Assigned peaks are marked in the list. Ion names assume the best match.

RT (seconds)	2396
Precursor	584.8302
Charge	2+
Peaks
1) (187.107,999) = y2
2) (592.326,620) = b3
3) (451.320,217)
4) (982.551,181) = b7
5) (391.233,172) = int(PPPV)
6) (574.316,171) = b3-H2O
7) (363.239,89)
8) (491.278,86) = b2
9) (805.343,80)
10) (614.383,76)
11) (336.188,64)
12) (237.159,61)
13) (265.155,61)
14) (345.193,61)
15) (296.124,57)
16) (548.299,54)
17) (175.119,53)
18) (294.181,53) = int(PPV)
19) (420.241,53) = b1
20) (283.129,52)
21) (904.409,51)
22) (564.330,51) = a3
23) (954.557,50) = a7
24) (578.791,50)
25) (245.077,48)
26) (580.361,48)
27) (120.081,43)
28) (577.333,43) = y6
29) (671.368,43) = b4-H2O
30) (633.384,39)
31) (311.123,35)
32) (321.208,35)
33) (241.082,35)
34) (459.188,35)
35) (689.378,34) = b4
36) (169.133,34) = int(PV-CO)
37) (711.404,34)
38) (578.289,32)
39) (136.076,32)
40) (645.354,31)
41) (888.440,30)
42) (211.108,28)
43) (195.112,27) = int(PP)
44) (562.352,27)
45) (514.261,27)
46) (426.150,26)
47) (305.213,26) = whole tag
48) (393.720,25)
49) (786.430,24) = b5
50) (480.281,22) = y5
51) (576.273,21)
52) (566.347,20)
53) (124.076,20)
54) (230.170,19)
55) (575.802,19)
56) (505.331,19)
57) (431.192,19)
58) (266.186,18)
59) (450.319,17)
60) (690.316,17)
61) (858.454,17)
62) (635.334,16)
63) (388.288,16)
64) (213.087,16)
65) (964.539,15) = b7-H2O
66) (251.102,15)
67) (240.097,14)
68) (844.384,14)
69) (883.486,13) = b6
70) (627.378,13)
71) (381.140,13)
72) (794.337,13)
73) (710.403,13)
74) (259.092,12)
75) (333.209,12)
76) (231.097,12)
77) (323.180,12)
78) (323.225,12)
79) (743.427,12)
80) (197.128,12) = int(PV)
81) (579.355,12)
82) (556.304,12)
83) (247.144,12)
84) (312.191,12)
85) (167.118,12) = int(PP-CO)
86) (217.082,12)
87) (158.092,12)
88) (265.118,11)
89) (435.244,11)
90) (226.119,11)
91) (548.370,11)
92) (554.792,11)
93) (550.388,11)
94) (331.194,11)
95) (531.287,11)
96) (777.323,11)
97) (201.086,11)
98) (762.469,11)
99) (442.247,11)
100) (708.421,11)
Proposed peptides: {"[+304.2071]-DATPPPVPA": "99%"}
Mods: a TMTpro tag on the N-terminus
Calculated monoisotopic mass: 1167.6460 Da
Error: -0.2 ppm
Explained intensity: 55%
Bonds covered: 7 of 8
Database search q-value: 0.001
Peptide ends: one end was not made by the enzyme
Residues whose order the peaks leave open: P8-A9

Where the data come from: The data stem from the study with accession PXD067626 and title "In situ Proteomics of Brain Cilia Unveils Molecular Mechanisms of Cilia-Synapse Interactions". Sample source (organism): Mus musculus. Proximity biotinylation with an Arl13b-TurboID knock-in mouse was used to map the proteome of primary cilia in brain and compare it with kidney cilia. Streptavidin-enriched biotinylated proteins from TurboID and control tissues were quantified by multiplexed TMTpro proteomics after high-pH fractionation. Streptavidin bead enrichment of biotinylated proteins, on-bead trypsin digestion, TMTpro labelling, pooling, high-pH reversed-phase fractionation (6 or 12 fractions); nanoLC on Accucore C18 with FAIMS on Orbitrap Exploris 480 or Ascend, HCD MS2. Sample conditions: extract: streptavidin-enriched biotinylated proteins; fraction: fraction 1. Cleaved with trypsin. Spectra were acquired by HCD fragmentation.